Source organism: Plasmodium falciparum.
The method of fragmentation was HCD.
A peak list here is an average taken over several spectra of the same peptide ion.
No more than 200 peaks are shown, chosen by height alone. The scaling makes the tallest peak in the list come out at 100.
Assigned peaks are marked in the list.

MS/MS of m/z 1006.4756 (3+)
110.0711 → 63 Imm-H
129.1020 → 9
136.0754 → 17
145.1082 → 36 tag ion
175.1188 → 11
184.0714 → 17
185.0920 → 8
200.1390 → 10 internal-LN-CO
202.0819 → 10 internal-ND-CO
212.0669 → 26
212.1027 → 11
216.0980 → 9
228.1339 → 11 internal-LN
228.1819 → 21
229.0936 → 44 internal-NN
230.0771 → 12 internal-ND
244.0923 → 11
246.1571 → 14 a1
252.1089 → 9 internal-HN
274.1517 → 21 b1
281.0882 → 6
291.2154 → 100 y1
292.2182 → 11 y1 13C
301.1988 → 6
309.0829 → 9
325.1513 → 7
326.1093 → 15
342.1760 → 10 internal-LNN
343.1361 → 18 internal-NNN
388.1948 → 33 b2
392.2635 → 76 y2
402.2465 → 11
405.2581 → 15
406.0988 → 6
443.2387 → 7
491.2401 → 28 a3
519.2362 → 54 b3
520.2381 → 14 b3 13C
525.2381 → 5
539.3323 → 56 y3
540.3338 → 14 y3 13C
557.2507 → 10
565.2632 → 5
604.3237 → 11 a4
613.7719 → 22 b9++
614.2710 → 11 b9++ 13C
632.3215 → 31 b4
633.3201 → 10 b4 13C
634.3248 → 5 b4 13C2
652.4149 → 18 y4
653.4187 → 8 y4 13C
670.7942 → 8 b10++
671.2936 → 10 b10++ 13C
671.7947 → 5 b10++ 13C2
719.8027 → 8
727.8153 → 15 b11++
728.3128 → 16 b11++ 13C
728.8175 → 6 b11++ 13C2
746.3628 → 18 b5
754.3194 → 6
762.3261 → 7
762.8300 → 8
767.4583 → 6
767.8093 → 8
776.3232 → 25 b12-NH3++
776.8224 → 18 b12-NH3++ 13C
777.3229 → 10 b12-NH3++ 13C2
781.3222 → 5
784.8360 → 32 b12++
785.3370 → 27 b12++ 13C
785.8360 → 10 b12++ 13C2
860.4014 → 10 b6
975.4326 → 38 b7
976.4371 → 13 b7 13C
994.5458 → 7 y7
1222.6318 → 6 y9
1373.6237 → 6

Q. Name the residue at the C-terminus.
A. Lysine, written K.

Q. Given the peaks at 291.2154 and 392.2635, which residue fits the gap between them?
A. The observed gap, 101.0481, agrees with the residue mass of threonine (T), 101.0477.

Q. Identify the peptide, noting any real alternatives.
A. (+144.10)-ENMLNNDHNNNNINNNNNNLFTK(+144.10) (high)

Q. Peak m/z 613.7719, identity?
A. The identity of the m/z 613.7719 peak is b9++: the first 9 residues (ENMLNNDHN), charge 2+.

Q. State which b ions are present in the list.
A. b1, b2, b3, b4, b5, b6, b7, b9, b10, b11 and b12.

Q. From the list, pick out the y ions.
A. y1, y2, y3, y4, y7 and y9.